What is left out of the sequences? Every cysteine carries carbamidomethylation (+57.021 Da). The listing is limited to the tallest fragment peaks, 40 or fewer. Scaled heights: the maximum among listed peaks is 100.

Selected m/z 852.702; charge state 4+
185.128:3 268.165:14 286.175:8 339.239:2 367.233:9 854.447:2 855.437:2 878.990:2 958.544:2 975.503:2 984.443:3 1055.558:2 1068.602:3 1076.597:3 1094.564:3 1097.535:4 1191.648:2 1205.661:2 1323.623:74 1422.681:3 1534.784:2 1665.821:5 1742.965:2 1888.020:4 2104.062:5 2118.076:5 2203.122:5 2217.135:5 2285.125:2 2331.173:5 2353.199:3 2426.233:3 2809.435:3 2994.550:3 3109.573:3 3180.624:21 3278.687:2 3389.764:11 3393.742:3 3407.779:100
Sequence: no confident match
Neutral mass: 3406.779 Da

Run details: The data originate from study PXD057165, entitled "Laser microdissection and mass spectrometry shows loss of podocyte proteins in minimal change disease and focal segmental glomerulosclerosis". The specimen is from Homo sapiens. The sample was digested using trypsin. For these measurements the instrument was Q Exactive.